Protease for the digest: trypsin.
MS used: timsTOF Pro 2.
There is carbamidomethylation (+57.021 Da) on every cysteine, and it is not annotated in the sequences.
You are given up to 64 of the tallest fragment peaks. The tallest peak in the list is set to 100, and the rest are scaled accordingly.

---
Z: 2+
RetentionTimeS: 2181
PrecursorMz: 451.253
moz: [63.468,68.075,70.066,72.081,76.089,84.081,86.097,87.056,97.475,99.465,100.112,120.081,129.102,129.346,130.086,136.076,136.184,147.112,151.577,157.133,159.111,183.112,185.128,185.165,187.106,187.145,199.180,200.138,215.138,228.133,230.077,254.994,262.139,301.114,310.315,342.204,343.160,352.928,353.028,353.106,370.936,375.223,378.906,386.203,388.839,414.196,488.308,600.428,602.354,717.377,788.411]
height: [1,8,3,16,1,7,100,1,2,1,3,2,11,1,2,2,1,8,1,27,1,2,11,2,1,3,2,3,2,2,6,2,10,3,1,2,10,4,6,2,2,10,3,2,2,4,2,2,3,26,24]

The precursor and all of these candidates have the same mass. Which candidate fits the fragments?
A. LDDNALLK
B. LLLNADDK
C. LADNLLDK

Candidate C: LADNLLDK. b and y ions matched: 2 for A, 3 for B and 9 for C.

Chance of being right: 0.99
Peak labels: imm L/I 86.097, a2 157.133, y6 717.377, y7 788.411, b2 185.128, y1-H2O 129.102, y3 375.223, y2 262.139, int DNL 343.160, y1 147.112, imm K-NH3 84.081, int DN 230.077, b4 414.196, y5 602.354, int ADN 301.114, int NL-CO 200.138, y4 488.308, int NL 228.133, a4 386.203, int LLD 342.204, y1-NH3 130.086, imm N 87.056